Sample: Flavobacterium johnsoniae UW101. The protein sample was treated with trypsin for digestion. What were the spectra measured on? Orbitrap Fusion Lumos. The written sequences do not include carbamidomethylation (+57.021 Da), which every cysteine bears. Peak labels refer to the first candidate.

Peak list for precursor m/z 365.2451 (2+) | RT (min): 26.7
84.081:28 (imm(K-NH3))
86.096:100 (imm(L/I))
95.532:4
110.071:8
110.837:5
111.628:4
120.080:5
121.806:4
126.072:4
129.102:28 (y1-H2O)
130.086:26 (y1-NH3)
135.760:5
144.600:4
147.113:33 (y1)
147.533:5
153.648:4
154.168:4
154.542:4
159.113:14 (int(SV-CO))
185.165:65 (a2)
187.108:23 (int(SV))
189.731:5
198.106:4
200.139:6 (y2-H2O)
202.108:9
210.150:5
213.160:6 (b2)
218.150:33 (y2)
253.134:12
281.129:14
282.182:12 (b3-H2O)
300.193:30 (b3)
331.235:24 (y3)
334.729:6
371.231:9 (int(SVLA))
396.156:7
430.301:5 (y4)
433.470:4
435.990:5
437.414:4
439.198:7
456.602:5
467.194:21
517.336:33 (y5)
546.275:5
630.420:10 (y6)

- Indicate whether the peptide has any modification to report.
  No.

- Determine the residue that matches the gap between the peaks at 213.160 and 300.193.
  Here the gap is 87.033, a match for serine (S) with its residue mass of 87.032.

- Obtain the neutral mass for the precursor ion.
  Neutral mass = 2 × (m/z − 1.00728) = 728.476 Da.

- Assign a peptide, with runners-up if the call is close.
  #1 VISVLAK 99%

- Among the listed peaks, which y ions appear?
  y1, y2, y3, y4, y5 and y6.

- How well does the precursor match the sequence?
  The m/z calculates to 365.2471, so the error is -5.4 ppm.

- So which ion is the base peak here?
  The ion observed at m/z 86.096 is imm(L/I). It represents the immonium ion of leucine or isoleucine.